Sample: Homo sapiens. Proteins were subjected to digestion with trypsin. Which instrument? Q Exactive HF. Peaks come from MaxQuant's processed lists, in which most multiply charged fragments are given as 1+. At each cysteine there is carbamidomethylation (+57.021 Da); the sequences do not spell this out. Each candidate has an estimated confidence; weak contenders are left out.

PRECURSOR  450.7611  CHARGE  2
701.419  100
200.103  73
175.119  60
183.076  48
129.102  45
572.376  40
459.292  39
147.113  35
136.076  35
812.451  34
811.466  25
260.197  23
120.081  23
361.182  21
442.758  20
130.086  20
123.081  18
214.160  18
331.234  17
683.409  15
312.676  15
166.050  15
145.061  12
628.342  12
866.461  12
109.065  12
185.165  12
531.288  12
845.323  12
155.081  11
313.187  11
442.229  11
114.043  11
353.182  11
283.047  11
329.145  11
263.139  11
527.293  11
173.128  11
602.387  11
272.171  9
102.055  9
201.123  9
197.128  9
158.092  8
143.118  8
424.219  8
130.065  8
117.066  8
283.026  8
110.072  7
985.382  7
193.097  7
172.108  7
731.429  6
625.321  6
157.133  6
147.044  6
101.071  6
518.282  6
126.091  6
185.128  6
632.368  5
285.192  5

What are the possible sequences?
AQELGAALK (99%)

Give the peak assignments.
101.07 -> Imm-Q, 102.06 -> Imm-E, 129.10 -> y1-H2O, 130.09 -> y1-NH3, 147.11 -> y1, 157.13 -> AL-CO internal, 172.11 -> a2, 183.08 -> b2-NH3, 185.13 -> AL internal, 200.10 -> b2, 260.20 -> y2, 313.19 -> LGAA internal, 329.15 -> b3, 331.23 -> y3, 424.22 -> b4-H2O, 442.23 -> b4, 459.29 -> y5, 572.38 -> y6, 683.41 -> y7-H2O, 701.42 -> y7, 811.47 -> y8-H2O, 812.45 -> y8-NH3